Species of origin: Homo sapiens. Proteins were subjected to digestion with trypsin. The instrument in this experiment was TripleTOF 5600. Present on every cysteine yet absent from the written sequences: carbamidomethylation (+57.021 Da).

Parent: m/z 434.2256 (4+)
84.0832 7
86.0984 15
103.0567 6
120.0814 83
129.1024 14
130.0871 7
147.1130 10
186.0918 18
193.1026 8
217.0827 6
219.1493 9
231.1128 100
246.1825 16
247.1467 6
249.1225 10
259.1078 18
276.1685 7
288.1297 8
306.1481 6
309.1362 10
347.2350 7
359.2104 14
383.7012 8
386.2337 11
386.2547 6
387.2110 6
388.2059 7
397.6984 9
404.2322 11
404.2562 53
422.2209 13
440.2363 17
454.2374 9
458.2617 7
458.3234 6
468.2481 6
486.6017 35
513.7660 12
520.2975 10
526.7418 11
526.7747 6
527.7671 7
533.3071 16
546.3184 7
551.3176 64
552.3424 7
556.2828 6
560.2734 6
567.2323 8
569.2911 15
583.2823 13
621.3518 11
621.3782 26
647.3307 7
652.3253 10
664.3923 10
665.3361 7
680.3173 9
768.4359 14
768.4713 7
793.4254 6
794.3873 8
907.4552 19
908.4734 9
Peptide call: EFGGGHIKDELFGTVK
Estimated confidence: 99%
Alternative assignments: -
Calculated monoisotopic mass: 1732.8784 Da; Mass error: -3.0 ppm; Share of listed intensity explained: 48%; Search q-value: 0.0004; From protein: Twinfilin-2 (TWF2, Q6IBS0); Species: Homo sapiens; Precursor neutral mass: 1732.873 Da; Residues whose order the peaks leave open: E1-F2, G3-K8, D9-E10
Ions assigned:
m/z 86.10: L/I immonium
m/z 120.08: F immonium
m/z 129.10: y1-H2O
m/z 130.09: y1-NH3
m/z 147.11: y1
m/z 246.18: y2
m/z 249.12: a2
m/z 259.11: b2-H2O
m/z 276.17: y5(2+)
m/z 306.15: a3
m/z 347.24: y3
m/z 386.23: y4-H2O
m/z 404.26: y4
m/z 486.60: y14(3+)
m/z 526.74: b10-H2O(2+)
m/z 533.31: y5-H2O
m/z 551.32: y5
m/z 567.23: b6-H2O
m/z 583.28: b11-H2O(2+)
m/z 664.39: y6
m/z 680.32: b7-H2O
m/z 794.39: b15(2+)
m/z 908.47: y8